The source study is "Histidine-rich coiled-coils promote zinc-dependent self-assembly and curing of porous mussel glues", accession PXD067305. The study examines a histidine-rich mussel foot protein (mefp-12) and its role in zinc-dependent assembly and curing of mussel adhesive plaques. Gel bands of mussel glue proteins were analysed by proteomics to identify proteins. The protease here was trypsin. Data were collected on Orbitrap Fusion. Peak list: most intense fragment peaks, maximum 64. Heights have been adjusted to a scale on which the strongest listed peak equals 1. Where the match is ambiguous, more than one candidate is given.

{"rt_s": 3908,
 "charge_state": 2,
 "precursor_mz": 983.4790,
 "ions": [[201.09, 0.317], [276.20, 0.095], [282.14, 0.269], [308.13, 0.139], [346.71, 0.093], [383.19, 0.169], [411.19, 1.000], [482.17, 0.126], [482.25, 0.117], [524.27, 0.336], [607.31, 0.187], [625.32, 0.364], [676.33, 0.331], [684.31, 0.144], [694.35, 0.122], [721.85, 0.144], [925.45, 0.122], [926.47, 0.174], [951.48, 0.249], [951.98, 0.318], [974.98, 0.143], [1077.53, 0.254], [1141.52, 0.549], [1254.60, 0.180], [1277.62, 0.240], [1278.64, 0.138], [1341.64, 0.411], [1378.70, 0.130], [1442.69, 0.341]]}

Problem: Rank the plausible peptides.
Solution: (-17.03)-QVAELTSITDQLTM(+15.99)KC(+58.01)K - 0.99

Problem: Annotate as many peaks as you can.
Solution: 201.09 AE internal; 282.14 b3; 308.13 y2; 383.19 a4; 411.19 b4; 524.27 b5; 607.31 b6-H2O; 625.32 b6; 684.31 y5; 694.35 b7-H2O; 721.85 y12^2+; 925.45 y7; 951.48 prec-CH4SO^2+; 951.98 prec-CH4SO^2+ isotope; 974.98 prec-NH3^2+; 1077.53 y9-CH4SO; 1141.52 y9; 1254.60 y10; 1341.64 y11; 1442.69 y12

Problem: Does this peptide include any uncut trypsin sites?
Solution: Total missed: 1 (after K15).

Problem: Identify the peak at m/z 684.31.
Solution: The ion y5 accounts for m/z 684.31: the last 5 residues (TMKCK), charge 1+.

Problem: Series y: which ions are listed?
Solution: y2, y5, y7, y9, y10, y11 and y12.